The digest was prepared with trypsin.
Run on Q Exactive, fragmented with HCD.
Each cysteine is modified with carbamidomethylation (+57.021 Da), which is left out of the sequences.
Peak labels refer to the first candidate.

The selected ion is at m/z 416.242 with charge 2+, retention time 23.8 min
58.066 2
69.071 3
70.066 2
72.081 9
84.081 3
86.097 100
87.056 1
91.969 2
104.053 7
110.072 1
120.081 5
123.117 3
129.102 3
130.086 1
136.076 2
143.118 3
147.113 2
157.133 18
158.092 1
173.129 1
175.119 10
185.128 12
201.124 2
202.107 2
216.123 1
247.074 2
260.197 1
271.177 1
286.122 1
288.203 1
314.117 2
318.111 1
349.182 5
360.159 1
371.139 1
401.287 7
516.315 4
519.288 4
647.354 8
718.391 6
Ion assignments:
* 175.119 = y1 +R
* 288.203 = y2 +L
* 401.287 = y3 +L
* 516.315 = y4 +D
* 647.354 = y5 +M
* 718.391 = y6 +A
* 185.128 = b2 +IA
* 158.092 = y1-NH3
* 271.177 = y2-NH3
* 157.133 = a2
* 247.074 = internal MD
* 318.111 = internal AMD
* 360.159 = internal MDL
* 86.097 = immonium L/I
* 104.053 = immonium M
Plausible peptides:
1. IAMDLLR, 99%
Modified residues: none | Elemental formula: C36H66N10O10S | Explained intensity: 75% | Bond coverage: 6 of 6 | Measured neutral mass: 830.469 Da